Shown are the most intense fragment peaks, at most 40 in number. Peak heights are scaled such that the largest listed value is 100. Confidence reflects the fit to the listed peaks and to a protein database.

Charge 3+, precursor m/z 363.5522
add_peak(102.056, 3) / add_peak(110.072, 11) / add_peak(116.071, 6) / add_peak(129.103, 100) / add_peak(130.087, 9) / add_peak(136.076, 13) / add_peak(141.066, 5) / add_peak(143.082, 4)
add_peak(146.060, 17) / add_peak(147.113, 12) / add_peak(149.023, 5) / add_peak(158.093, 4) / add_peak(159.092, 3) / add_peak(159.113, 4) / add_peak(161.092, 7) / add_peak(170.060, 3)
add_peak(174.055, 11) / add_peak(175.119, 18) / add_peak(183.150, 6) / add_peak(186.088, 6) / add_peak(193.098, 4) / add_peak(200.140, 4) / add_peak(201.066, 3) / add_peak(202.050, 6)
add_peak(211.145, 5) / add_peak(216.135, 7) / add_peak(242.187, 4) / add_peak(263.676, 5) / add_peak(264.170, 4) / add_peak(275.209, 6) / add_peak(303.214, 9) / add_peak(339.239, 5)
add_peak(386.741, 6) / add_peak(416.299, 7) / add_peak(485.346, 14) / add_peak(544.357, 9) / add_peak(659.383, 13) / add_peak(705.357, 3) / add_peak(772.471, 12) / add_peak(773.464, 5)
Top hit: TSKLDQIKR
Posterior probability: 0.99
Other candidates: n/a
Modified residues: none
From protein: Nuclear segregation protein (NCU05304, Q7S8Z6)
Location: 91-99
Measured neutral mass: 1087.635 Da
Order taken from the database: T1-K3
Ion assignments:
add_peak(102.056, 3) n/a / add_peak(110.072, 11) n/a / add_peak(116.071, 6) n/a / add_peak(129.103, 100) n/a / add_peak(130.087, 9) n/a / add_peak(136.076, 13) n/a / add_peak(141.066, 5) n/a / add_peak(143.082, 4) n/a
add_peak(146.060, 17) n/a / add_peak(147.113, 12) n/a / add_peak(149.023, 5) n/a / add_peak(158.093, 4) y1-NH3 / add_peak(159.092, 3) b3 2+ / add_peak(159.113, 4) n/a / add_peak(161.092, 7) a2 / add_peak(170.060, 3) n/a
add_peak(174.055, 11) n/a / add_peak(175.119, 18) y1 / add_peak(183.150, 6) n/a / add_peak(186.088, 6) n/a / add_peak(193.098, 4) n/a / add_peak(200.140, 4) y3-NH3 2+ / add_peak(201.066, 3) n/a / add_peak(202.050, 6) n/a
add_peak(211.145, 5) n/a / add_peak(216.135, 7) n/a / add_peak(242.187, 4) n/a / add_peak(263.676, 5) n/a / add_peak(264.170, 4) y4-NH3 2+ / add_peak(275.209, 6) n/a / add_peak(303.214, 9) y2 / add_peak(339.239, 5) n/a
add_peak(386.741, 6) y6 2+ / add_peak(416.299, 7) y3 / add_peak(485.346, 14) n/a / add_peak(544.357, 9) y4 / add_peak(659.383, 13) y5 / add_peak(705.357, 3) n/a / add_peak(772.471, 12) y6 / add_peak(773.464, 5) n/a

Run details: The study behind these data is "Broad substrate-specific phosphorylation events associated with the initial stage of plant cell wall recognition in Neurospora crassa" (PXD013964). The material is from Neurospora crassa. Sample details: strain: FGSC 2489; genotype: wild type; medium: Vogel's salts, pre-grown on 2% sucrose; treatment: cellobiose; dose: 0.5%; time: 2 minute. Peptides were generated by digestion with trypsin. The instrument in this experiment was Q Exactive.